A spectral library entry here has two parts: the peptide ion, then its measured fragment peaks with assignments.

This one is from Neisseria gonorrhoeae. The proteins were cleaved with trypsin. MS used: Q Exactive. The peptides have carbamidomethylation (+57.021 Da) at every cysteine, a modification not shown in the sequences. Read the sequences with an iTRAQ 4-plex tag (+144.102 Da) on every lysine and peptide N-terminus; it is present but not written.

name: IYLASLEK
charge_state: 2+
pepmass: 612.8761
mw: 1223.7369
ms2:
- [110.072, 9]
- [136.076, 11, "imm. Y"]
- [145.109, 73, "tag ion"]
- [175.119, 7]
- [228.182, 7]
- [229.208, 76]
- [230.199, 23, "a1"]
- [231.215, 88]
- [233.221, 100]
- [246.157, 10]
- [246.193, 4]
- [249.159, 14, "int(YL-28)"]
- [254.149, 5, "int(LAS-18)"]
- [258.193, 31, "b1"]
- [259.140, 4]
- [272.160, 5, "int(LAS)"]
- [274.152, 18]
- [277.154, 18, "int(YL)"]
- [289.211, 3]
- [291.215, 84, "y1"]
- [318.144, 3]
- [363.213, 3]
- [387.236, 17]
- [390.283, 4]
- [393.260, 3, "a2"]
- [402.246, 21, "y2-18"]
- [405.258, 6]
- [417.213, 4]
- [420.257, 53, "y2"]
- [441.223, 3]
- [444.295, 10]
- [500.321, 10]
- [506.346, 14, "a3"]
- [518.346, 4]
- [533.341, 26, "y3"]
- [534.342, 37, "b3"]
- [557.379, 4]
- [561.336, 6]
- [602.365, 6, "y4-18"]
- [605.377, 17, "b4"]
- [620.373, 59, "y4"]
- [663.379, 3]
- [673.404, 5, "y5-18"]
- [674.398, 15, "b5-18"]
- [689.404, 4]
- [691.410, 92, "y5"]
- [724.397, 18]
- [742.973, 6]
- [743.100, 4]
- [746.419, 5]
- [751.396, 7]
- [779.469, 3]
- [787.477, 5, "b6-18"]
- [804.495, 45, "y6"]
- [837.482, 18]
- [949.546, 5, "y7-18"]
- [950.567, 25]
- [967.557, 83, "y7"]
- [1062.615, 6]
- [1078.635, 3]
- [1079.611, 23]
- [1080.632, 77]
- [1205.722, 3]
- [1224.736, 83, "parent"]
ID confidence: secure, 99%

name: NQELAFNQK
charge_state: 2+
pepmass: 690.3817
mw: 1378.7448
ms2:
- [120.081, 5, "imm. F"]
- [145.109, 25, "tag ion"]
- [162.136, 3]
- [227.214, 56]
- [228.183, 10]
- [231.158, 6, "a1"]
- [231.215, 59]
- [233.222, 69]
- [243.109, 6, "int(NQ)"]
- [259.152, 28, "b1"]
- [267.191, 6]
- [276.178, 4]
- [291.215, 38, "y1"]
- [313.197, 4]
- [335.179, 6]
- [359.216, 5, "a2"]
- [372.150, 5]
- [387.212, 15, "b2"]
- [401.263, 8, "y2-18"]
- [402.248, 17, "y2-17"]
- [412.266, 5]
- [419.274, 13, "y2"]
- [434.248, 9]
- [460.278, 7]
- [488.259, 15, "a3"]
- [498.275, 3]
- [499.211, 3]
- [514.240, 3]
- [516.250, 48, "b3"]
- [533.317, 33, "y3"]
- [601.344, 5, "a4"]
- [612.311, 3, "b4-17"]
- [629.337, 32, "b4"]
- [663.360, 4, "y4-17"]
- [680.386, 37, "y4"]
- [700.375, 27, "b5"]
- [702.391, 3]
- [730.395, 4]
- [734.400, 7, "y5-17"]
- [742.835, 6]
- [751.422, 40, "y5"]
- [804.448, 4]
- [826.427, 7]
- [847.451, 6, "b6"]
- [848.471, 4]
- [864.506, 27, "y6"]
- [929.486, 3]
- [957.526, 5]
- [961.486, 8, "b7"]
- [975.518, 5]
- [977.511, 4]
- [993.550, 14, "y7"]
- [1087.551, 4]
- [1104.589, 13, "y8-17"]
- [1121.607, 12, "y8"]
- [1218.626, 17]
- [1235.658, 53]
- [1246.611, 5]
- [1248.599, 3]
- [1317.668, 18]
- [1333.698, 5]
- [1335.687, 33]
- [1362.722, 25]
- [1379.738, 100]
ID confidence: secure, 99%

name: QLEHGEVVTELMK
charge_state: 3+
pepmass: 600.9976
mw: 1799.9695
ms2:
- [110.072, 12, "imm. H"]
- [145.109, 5, "tag ion"]
- [163.119, 1]
- [183.113, 2, "int(VT-18)"]
- [187.072, 3, "int(GE)"]
- [195.088, 1, "int(HG)"]
- [201.123, 1, "int(VT)"]
- [203.103, 3, "int(TE-28)"]
- [215.140, 1]
- [227.214, 9]
- [228.182, 2]
- [229.119, 1, "int(EV)"]
- [231.098, 5, "int(TE)"]
- [231.215, 9]
- [233.222, 11]
- [246.194, 1]
- [273.168, 6, "b1"]
- [286.139, 2, "int(GEV)"]
- [291.215, 26, "y1"]
- [312.156, 2, "int(VTE-18)"]
- [324.131, 2, "int(EHG)"]
- [325.676, 1]
- [326.180, 1]
- [330.167, 1, "int(VTE)"]
- [344.182, 2, "int(TEL)"]
- [386.253, 4, "b2"]
- [419.213, 1]
- [422.256, 29, "y2"]
- [487.303, 3, "a3"]
- [513.293, 1]
- [515.295, 31, "b3"]
- [533.341, 2]
- [535.340, 19, "y3"]
- [606.350, 2]
- [624.359, 12, "a4"]
- [634.333, 2]
- [646.371, 5, "y4-18"]
- [652.353, 45, "b4"]
- [664.382, 10, "y4"]
- [681.380, 4, "a5"]
- [691.366, 2, "b5-18"]
- [709.377, 43, "b5"]
- [742.884, 2]
- [747.408, 1]
- [763.420, 1]
- [765.430, 26, "y5"]
- [808.415, 1]
- [810.424, 30, "a6"]
- [820.417, 3]
- [836.410, 4]
- [838.419, 100, "b6"]
- [864.499, 10, "y6"]
- [891.477, 3]
- [909.491, 15, "a7"]
- [937.490, 28, "b7"]
- [963.562, 2, "y7"]
- [1036.554, 4, "b8"]
- [1119.612, 7]
ID confidence: secure, 99%

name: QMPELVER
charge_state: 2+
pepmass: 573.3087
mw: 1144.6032
ms2:
- [145.109, 32, "tag ion"]
- [155.082, 8]
- [158.092, 5, "y1-17"]
- [162.136, 7]
- [175.119, 31, "y1"]
- [199.108, 7]
- [219.083, 12]
- [227.103, 31]
- [229.208, 42]
- [231.215, 46]
- [233.222, 58]
- [245.173, 13, "a1"]
- [258.194, 5]
- [269.124, 6]
- [273.168, 39, "b1"]
- [287.135, 7, "y2-17"]
- [291.215, 17]
- [319.185, 6]
- [340.186, 33, "int(PEL)"]
- [358.143, 8, "int(MPE)"]
- [401.261, 5]
- [402.247, 15]
- [404.207, 10, "b2"]
- [408.270, 5]
- [411.260, 6]
- [419.274, 11]
- [439.255, 9, "int(PELV)"]
- [487.301, 7]
- [516.315, 22, "y4"]
- [518.343, 6]
- [544.325, 5]
- [575.363, 18]
- [630.302, 18, "b4"]
- [645.356, 6, "y5"]
- [659.347, 42]
- [663.248, 7]
- [672.417, 58]
- [723.389, 5]
- [725.385, 8]
- [742.409, 91, "y6"]
- [742.848, 5]
- [742.995, 6]
- [760.395, 6]
- [763.385, 6]
- [788.391, 54]
- [791.375, 8]
- [873.450, 56, "y7"]
- [900.458, 6]
- [901.481, 6]
- [920.424, 8]
- [950.430, 5]
- [983.495, 12]
- [984.489, 35]
- [1001.510, 100]
- [1034.505, 5]
- [1038.474, 7]
- [1056.487, 7]
- [1059.501, 5]
- [1076.526, 7]
- [1077.512, 5]
- [1080.493, 8]
- [1098.505, 33]
- [1116.517, 26]
- [1128.519, 17]
ID confidence: secure, 99%